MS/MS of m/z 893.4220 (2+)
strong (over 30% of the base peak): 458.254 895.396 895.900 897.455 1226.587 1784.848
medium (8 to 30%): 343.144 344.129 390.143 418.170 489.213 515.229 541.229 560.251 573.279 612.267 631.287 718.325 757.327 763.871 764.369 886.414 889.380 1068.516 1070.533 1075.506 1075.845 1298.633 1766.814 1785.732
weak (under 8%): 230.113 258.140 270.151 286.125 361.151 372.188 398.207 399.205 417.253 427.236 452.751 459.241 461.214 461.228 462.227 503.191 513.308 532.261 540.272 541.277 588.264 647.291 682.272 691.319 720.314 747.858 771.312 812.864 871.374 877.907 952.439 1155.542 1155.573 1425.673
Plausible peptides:
  C[+57.0215]VTGAAASGNPNLDPWR | high
Modified residues: carbamidomethylation on C1
Molecular formula: C75H116N24O25S
Calculated monoisotopic mass: 1784.8264 Da
Precursor mass error: +1.7 ppm
Explained intensity: 43%
Bond coverage: 10 of 16
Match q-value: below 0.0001
Protein: TonB-dependent receptor (CCNA_01021, A0A0H3C6A4)
Protein positions: 797-813
Species: Caulobacter vibrioides
Measured neutral mass: 1784.829 Da
Stretches of unproven order: C1-V2, G9-N10, P11-L13, P15-R17
Assigned peaks: 458.254 -> y3, 573.279 -> y4, 897.455 -> y7, 1068.516 -> y9, 1155.542 -> y10, 1226.587 -> y11, 1425.673 -> y14, 763.871 -> y15^2, 361.151 -> b3, 418.170 -> b4, 489.213 -> b5, 560.251 -> b6, 631.287 -> b7, 718.325 -> b8, 889.380 -> b10, 343.144 -> b3-H2O, 757.327 -> b9-H2O, 871.374 -> b10-H2O, 461.214 -> a5, 230.113 -> internal TGA, 764.369 -> y15^2+i

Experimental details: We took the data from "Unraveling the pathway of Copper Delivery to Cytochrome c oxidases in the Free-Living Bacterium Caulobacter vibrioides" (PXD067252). The biological material was derived from Caulobacter vibrioides NA1000. Sample conditions: strain: NA1000; material: whole cells. Protein digestion was performed with trypsin. Analysis was carried out on timsTOF Pro.